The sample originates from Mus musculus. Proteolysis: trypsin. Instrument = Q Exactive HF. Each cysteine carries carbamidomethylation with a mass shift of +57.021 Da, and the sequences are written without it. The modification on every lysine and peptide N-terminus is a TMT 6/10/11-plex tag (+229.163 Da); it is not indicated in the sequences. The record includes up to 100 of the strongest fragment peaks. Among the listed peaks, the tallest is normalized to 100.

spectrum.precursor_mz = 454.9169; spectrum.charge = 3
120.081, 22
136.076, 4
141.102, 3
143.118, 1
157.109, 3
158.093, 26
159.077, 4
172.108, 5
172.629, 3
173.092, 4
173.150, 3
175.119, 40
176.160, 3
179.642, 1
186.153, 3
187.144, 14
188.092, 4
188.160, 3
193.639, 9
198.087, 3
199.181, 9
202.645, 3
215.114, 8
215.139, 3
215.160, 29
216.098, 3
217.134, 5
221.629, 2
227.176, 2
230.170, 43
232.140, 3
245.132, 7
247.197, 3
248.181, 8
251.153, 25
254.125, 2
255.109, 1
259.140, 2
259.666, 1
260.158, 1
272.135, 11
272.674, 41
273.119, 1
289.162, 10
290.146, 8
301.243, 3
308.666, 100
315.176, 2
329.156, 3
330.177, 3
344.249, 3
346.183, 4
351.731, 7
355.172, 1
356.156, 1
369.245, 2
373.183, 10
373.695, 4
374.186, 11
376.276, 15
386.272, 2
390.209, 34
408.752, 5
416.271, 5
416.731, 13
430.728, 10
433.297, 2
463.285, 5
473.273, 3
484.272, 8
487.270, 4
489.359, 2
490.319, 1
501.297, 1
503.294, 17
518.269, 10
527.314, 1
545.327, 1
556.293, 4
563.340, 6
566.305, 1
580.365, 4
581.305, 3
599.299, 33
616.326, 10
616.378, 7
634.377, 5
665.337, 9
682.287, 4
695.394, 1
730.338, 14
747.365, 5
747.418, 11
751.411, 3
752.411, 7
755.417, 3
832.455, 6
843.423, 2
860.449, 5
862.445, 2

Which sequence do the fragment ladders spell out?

The neutral mass is 1361.729 Da for the 3+ precursor at m/z 454.9169.

The y-ion series, read from the C-terminus, with a start of 19.018 (water plus a proton):
y1 175.119: +156.101 = R
y2 232.140: +57.021 = G
y3 289.162: +57.022 = G
y4 390.209: +101.047 = T
y5 503.294: +113.085 = L/I
y6 616.378: +113.084 = L/I
y7 747.418: +131.040 = M
y8 862.445: +115.027 = D
From the last y ion up to MH+: 500.29 = a mass that would fit D + R, after taking off the terminal +229.16

b ladder, read from the N-terminal end, beginning with a proton (1.007):
b1 386.272: +385.265 = R with the terminal +229.16
b2 501.297: +115.025 = D
b3 616.326: +115.029 = D
b4 747.365: +131.039 = M
b5 860.449: +113.084 = L/I

Peptide matched to the spectrum: RDDMLITGGR, computed mass 1361.729 Da. Caveat: nothing in these steps tells L from I.

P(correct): 0.99
Peak identities:
157.109  y1-H2O+
158.093  y1-NH3+
159.077  internal TG
175.119  y1+
187.144  internal IT-CO
193.639  b1++
198.087  internal TGG-H2O
199.181  internal LI-CO
215.114  y2-NH3+
215.139  internal IT
216.098  internal TGG
227.176  internal LI
230.170  intact tag
232.140  y2+
245.132  internal ML
251.153  b2++
272.135  y3-NH3+
289.162  y3+
308.666  b3++
373.183  y4-NH3+
374.186  b4++
386.272  b1+
390.209  y4+
430.728  b5++
484.272  b2-NH3+
487.270  b6++
501.297  b2+
503.294  y5+
566.305  b8++
599.299  b3-NH3+
616.326  b3+
616.378  y6+
730.338  b4-NH3+
747.365  b4+
747.418  y7+
832.455  a5+
843.423  b5-NH3+
860.449  b5+
862.445  y8+